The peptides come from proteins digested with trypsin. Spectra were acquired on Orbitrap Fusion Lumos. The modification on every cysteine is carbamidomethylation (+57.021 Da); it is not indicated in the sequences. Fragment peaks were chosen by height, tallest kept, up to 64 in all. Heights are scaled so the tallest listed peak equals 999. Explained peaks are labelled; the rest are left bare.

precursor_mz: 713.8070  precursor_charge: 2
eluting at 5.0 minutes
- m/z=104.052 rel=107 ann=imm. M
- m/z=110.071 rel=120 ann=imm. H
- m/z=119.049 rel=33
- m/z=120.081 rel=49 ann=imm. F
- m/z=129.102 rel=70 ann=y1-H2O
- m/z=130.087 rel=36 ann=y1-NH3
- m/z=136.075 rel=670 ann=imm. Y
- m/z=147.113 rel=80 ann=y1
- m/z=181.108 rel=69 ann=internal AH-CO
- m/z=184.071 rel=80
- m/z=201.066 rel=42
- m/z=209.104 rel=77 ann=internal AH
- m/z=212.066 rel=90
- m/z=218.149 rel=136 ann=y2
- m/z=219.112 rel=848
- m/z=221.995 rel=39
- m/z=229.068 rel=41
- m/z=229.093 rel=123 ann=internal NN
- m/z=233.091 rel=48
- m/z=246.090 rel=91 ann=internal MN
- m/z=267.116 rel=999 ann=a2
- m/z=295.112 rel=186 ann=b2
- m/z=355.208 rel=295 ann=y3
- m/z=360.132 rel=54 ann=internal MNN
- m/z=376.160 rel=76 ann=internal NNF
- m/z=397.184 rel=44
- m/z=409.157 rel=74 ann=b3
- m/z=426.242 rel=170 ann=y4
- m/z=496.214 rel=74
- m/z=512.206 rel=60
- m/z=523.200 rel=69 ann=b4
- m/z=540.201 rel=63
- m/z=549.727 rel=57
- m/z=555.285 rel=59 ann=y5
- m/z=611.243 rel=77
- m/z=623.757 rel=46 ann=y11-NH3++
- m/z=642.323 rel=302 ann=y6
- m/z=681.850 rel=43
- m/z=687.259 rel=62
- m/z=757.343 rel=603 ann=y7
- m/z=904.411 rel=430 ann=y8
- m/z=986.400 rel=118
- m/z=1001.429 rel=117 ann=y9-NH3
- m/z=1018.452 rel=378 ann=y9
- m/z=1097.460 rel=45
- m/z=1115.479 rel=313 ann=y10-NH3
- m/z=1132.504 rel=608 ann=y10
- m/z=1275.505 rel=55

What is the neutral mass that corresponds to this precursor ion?
1425.599 Da = 2 × (m/z − 1.00728).

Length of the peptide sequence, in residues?
The peptide is 12 residues long.

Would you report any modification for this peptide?
No modifications to list.

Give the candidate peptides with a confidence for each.
YMNNFDSEAHAK
Estimated probability: 99%